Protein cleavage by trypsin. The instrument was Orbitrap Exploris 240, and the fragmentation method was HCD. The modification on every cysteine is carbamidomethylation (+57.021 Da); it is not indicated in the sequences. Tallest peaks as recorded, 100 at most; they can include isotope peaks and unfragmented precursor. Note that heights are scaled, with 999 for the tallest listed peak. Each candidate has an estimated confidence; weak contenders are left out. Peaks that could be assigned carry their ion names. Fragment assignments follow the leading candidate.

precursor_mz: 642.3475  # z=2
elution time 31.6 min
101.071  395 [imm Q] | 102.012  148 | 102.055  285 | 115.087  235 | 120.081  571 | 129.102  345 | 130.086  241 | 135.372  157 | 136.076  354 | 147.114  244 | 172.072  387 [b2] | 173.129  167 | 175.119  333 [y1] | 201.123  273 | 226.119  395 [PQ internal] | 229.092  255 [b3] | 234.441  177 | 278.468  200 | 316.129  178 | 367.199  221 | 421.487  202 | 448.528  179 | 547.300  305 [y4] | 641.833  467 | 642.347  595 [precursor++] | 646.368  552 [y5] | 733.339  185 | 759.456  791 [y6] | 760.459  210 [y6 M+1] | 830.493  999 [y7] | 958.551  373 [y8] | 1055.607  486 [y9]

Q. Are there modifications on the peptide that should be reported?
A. No modification to report.

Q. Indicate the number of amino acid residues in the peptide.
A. The peptide is 12 residues long.

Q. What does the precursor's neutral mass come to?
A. With 1.00728 as the proton mass, (m/z − 1.00728) × 2 = 1282.680 Da.

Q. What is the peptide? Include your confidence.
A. NGGPQALVQIMR (99%)

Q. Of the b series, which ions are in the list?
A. b2 and b3.